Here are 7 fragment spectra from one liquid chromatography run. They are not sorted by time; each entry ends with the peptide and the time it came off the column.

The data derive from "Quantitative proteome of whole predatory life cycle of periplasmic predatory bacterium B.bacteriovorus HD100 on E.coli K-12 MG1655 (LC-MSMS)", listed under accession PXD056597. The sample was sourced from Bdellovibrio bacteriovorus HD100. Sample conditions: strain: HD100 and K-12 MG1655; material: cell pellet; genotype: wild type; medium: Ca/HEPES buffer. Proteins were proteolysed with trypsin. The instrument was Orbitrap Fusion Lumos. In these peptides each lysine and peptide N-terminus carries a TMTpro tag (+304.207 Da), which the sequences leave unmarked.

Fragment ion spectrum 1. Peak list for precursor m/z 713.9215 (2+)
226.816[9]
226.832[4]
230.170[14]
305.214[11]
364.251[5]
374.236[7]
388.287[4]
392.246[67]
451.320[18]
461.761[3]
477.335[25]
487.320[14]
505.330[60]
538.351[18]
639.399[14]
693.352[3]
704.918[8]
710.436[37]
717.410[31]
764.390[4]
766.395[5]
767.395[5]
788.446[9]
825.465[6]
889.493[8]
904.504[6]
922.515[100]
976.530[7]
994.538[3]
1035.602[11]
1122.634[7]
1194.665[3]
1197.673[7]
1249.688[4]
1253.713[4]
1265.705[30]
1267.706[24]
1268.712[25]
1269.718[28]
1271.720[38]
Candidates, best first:
* SIPDATSK (99%)
Explained peaks:
- tag ion, 305.214
- a1, 364.251
- b1, 392.246
- y1, 451.320
- y6^2+, 461.761
- a2, 477.335
- b2-18, 487.320
- b2, 505.330
- y2, 538.351
- y3, 639.399
- parent-18^2+, 704.918
- y4, 710.436
- b4, 717.410
- b5, 788.446
- y5, 825.465
- b6, 889.493
- y6-18, 904.504
- y6, 922.515
- b7, 976.530
- y7, 1035.602
tR = 48.0 min

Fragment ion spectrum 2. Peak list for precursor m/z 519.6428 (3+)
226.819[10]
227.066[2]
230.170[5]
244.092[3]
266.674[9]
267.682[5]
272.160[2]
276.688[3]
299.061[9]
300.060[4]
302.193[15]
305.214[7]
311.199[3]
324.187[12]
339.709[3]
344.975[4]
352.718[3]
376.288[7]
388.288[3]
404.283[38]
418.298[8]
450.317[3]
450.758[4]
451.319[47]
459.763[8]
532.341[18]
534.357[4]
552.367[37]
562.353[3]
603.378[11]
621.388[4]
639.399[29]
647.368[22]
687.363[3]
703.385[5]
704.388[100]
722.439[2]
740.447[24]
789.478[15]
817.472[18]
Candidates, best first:
* VQDGITSTK (99%)
Explained peaks:
- internal QD, 244.092
- y2-18^2+, 267.682
- internal GIT, 272.160
- y2^2+, 276.688
- tag ion, 305.214
- y3-18^2+, 311.199
- a1, 376.288
- b1, 404.283
- y1, 451.319
- b2, 532.341
- y2-18, 534.357
- y2, 552.367
- y3-18, 621.388
- y3, 639.399
- b3, 647.368
- b4-17, 687.363
- b4, 704.388
- y4-18, 722.439
- y4, 740.447
- a5, 789.478
- b5, 817.472
tR = 48.9 min

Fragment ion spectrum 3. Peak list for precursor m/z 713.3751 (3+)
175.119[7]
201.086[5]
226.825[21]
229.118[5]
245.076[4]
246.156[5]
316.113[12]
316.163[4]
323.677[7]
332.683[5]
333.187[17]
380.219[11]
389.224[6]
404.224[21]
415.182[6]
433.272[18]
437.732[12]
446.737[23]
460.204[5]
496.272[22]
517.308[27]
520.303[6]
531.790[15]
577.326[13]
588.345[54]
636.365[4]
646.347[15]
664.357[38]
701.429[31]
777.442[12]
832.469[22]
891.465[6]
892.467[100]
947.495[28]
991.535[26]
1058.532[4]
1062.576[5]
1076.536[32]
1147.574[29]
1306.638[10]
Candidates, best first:
* QSGSLDVAEDMLALASAR (99%)
Explained peaks:
- y1, 175.119
- internal AE, 201.086
- internal LD, 229.118
- internal ED, 245.076
- y2, 246.156
- internal AED, 316.113
- y3-17, 316.163
- y3, 333.187
- y4, 404.224
- internal DVAE, 415.182
- b1, 433.272
- y5, 517.308
- b2, 520.303
- b3, 577.326
- y6, 588.345
- a4, 636.365
- b4-18, 646.347
- b4, 664.357
- y7, 701.429
- b5, 777.442
- y8, 832.469
- b6, 892.467
- y9, 947.495
- b7, 991.535
- y10-18, 1058.532
- b8, 1062.576
- y10, 1076.536
- y11, 1147.574
- b10, 1306.638
tR = 88.4 min

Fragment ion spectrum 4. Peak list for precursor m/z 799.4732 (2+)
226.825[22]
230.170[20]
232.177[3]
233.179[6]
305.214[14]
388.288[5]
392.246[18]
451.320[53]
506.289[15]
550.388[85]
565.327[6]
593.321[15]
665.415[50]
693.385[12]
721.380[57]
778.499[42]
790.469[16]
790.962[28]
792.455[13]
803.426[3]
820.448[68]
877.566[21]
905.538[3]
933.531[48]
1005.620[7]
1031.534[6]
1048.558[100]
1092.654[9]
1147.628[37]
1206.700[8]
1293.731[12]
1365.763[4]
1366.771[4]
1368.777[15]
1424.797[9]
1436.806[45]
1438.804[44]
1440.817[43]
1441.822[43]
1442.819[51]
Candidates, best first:
* SNSQVIDVK (99%)
Explained peaks:
- tag ion, 305.214
- b1, 392.246
- y1, 451.320
- b2, 506.289
- y2, 550.388
- a3, 565.327
- b3, 593.321
- y3, 665.415
- a4, 693.385
- b4, 721.380
- y4, 778.499
- parent-18^2+, 790.469
- parent-17^2+, 790.962
- a5, 792.455
- b5-17, 803.426
- b5, 820.448
- y5, 877.566
- a6, 905.538
- b6, 933.531
- y6, 1005.620
- b7-17, 1031.534
- b7, 1048.558
- y7, 1092.654
- b8, 1147.628
- y8, 1206.700
tR = 52.6 min

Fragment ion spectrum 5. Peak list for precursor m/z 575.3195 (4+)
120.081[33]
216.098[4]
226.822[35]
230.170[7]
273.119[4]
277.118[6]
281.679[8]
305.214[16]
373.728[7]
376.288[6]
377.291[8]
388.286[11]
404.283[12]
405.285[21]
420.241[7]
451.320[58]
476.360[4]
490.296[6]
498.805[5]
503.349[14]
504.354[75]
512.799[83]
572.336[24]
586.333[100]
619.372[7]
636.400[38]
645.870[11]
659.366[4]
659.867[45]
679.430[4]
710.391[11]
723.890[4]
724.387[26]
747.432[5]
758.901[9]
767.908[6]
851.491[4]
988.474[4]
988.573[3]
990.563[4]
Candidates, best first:
* DGDKFFESQGQK (99%)
Explained peaks:
- F immonium, 120.081
- internal SQ, 216.098
- internal SQG, 273.119
- internal FE, 277.118
- y2-17^2+, 281.679
- tag ion, 305.214
- b1, 420.241
- y1, 451.320
- b4^2+, 512.799
- b5^2+, 586.333
- y3-17, 619.372
- y3, 636.400
- b6^2+, 659.867
- b7^2+, 724.387
- y4-17, 747.432
- b8-18^2+, 758.901
- b8^2+, 767.908
- y5, 851.491
tR = 57.8 min

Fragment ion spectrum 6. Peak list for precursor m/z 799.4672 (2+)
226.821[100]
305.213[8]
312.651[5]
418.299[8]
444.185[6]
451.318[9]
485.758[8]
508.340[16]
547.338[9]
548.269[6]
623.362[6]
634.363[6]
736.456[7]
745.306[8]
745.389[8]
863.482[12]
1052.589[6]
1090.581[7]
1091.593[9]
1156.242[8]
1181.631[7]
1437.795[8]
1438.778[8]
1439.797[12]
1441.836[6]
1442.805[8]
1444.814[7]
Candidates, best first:
* LESLDLDGK (99%)
Explained peaks:
- tag ion, 305.213
- b1, 418.299
- y1, 451.318
- y2, 508.340
- b2, 547.338
- y3, 623.362
- b3, 634.363
- y4, 736.456
- b7, 1090.581
- b7 iso1, 1091.593
tR = 73.0 min

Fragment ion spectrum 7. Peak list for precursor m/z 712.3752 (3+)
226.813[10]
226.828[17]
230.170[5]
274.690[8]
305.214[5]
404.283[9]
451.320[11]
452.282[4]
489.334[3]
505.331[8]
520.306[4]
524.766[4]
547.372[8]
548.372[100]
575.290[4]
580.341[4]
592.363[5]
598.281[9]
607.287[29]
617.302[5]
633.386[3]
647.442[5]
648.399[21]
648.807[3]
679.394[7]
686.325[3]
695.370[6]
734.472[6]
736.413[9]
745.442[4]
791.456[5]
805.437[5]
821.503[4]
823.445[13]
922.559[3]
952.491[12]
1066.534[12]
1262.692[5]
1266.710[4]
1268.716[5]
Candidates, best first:
* VTSSGSENM(+15.99)TSSVPK (99%)
Explained peaks:
- y2^2+, 274.690
- tag ion, 305.214
- b1, 404.283
- y1, 451.320
- b2, 505.331
- y2, 548.372
- b3, 592.363
- y3, 647.442
- b4, 679.394
- y4, 734.472
- b5, 736.413
- b6-18, 805.437
- y5, 821.503
- b6, 823.445
- y6, 922.559
- b7, 952.491
- b8, 1066.534
tR = 44.0 min